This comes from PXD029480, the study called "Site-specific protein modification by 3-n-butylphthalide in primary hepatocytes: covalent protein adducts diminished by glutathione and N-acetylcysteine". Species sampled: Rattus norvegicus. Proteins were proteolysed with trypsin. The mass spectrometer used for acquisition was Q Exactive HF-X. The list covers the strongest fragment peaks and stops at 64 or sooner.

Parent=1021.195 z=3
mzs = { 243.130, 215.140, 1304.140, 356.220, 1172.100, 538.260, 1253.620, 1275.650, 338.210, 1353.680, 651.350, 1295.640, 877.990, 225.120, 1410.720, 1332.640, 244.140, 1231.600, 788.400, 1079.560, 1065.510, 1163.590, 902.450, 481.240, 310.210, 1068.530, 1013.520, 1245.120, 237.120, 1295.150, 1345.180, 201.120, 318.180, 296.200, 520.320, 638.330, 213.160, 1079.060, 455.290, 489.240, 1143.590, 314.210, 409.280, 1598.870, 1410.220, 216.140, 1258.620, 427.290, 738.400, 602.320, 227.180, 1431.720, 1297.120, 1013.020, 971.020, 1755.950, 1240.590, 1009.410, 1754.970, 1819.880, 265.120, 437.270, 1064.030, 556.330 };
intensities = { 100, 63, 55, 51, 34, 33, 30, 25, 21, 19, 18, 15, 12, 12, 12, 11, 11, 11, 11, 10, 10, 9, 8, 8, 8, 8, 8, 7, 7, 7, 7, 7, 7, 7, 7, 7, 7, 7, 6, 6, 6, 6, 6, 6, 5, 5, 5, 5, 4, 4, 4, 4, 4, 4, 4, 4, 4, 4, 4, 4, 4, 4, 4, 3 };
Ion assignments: internal LV 213.160, a2 215.140, b2-18 225.120, b2 243.130, internal TY 265.120, internal LVT 314.210, y3 318.180, b3-18 338.210, b3 356.220, a4 427.290, b4-18 437.270, b4 455.290, y4 481.240, y5 538.260, b5 556.330, y11^2 638.330, y6 651.350, y7 788.400, y15^2 877.990, y8 902.450, y17^2 971.020, y18-17^2 1013.020, y18-17^2 13C 1013.520, y9 1065.510, y19^2 1079.060, y19^2 13C 1079.560, y20^2 1143.590, y21-17^2 1163.590, y21^2 1172.100, y22-17^2 1245.120, y22^2 1253.620, y11-17 1258.620, y11 1275.650, y23-18^2 1295.150, y23-17^2 1295.640, y23^2 1304.140, y24-17^2 1345.180, y24^2 1353.680, y25^2 1410.220, y25^2 13C 1410.720, y14 1598.870, y15 1754.970
Proposed peptides:
1. ELLVTYGEDTADRPLLPIYNHLGYGNK | very strong
PTMs: none | Monoisotopic mass: 3060.5557 Da | Share of listed intensity explained: 83% | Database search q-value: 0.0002 | Source protein: Cytochrome P450 2D26 (Cyp2d26, P10634) | Residues: 92-118